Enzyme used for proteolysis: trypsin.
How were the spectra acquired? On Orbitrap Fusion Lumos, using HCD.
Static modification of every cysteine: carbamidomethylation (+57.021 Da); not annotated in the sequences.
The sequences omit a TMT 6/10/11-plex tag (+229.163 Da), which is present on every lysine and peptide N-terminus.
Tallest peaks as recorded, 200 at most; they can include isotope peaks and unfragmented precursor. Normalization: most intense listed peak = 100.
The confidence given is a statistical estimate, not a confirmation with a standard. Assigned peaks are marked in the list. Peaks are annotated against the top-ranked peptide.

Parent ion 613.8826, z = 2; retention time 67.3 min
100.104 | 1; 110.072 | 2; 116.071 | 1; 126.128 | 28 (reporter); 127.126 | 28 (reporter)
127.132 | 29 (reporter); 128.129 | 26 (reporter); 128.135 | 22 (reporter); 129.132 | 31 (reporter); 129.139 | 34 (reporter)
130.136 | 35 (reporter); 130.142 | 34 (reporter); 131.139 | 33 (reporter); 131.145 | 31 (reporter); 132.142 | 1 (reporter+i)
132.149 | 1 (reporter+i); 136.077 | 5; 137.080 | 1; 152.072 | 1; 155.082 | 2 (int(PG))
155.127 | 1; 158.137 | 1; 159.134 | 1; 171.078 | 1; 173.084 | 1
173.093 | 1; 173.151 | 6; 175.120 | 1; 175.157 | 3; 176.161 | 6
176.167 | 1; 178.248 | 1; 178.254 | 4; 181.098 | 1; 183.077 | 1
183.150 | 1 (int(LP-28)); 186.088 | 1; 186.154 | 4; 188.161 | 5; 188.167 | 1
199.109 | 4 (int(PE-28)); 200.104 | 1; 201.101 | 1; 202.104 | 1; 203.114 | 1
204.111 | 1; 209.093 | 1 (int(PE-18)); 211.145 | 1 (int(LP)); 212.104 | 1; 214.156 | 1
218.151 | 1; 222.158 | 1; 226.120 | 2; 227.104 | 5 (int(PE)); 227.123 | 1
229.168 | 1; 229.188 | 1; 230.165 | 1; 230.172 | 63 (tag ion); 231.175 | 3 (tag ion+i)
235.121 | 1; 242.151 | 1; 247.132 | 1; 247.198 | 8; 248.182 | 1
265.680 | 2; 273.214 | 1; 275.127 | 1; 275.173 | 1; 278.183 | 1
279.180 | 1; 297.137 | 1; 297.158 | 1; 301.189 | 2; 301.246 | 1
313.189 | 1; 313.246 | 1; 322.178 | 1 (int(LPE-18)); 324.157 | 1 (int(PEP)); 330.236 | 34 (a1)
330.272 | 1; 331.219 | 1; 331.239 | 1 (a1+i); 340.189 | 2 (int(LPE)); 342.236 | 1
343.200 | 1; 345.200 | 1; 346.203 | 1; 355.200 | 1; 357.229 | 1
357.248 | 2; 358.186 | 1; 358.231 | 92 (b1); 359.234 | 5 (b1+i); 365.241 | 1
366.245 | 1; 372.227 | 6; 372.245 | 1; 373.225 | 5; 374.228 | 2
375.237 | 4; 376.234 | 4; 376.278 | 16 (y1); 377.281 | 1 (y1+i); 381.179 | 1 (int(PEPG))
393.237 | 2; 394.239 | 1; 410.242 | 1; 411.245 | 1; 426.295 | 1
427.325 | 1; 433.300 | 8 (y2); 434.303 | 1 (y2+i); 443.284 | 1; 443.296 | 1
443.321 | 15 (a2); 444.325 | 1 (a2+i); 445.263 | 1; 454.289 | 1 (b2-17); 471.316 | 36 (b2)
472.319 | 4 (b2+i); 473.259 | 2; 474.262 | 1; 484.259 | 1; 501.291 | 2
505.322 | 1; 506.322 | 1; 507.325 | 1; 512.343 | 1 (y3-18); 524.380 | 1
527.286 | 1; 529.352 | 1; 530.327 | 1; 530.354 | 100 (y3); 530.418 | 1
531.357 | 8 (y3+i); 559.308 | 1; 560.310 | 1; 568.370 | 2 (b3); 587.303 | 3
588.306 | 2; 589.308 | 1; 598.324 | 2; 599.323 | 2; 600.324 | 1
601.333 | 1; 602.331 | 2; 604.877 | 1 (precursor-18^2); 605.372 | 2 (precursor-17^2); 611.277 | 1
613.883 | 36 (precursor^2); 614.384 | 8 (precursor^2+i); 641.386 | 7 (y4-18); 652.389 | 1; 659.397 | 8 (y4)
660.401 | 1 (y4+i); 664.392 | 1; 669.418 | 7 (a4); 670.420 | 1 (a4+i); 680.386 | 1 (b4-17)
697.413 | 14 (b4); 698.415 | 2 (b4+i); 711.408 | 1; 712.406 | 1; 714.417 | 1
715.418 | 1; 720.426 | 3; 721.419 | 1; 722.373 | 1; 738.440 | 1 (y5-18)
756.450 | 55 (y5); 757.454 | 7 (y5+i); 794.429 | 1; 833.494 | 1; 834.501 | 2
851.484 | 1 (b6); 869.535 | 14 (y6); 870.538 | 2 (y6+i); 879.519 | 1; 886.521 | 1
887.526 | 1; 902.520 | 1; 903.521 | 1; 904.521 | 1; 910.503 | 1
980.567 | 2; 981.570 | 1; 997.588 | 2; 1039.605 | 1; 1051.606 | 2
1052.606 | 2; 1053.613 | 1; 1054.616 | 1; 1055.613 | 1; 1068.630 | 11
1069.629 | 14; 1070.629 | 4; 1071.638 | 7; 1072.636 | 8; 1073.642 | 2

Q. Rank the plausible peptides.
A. QLPEPGK
Confidence: 99%

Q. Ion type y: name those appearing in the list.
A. y1, y2, y3, y4, y5 and y6.

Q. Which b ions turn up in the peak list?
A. b1, b2, b3, b4 and b6.

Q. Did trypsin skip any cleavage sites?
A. There are none.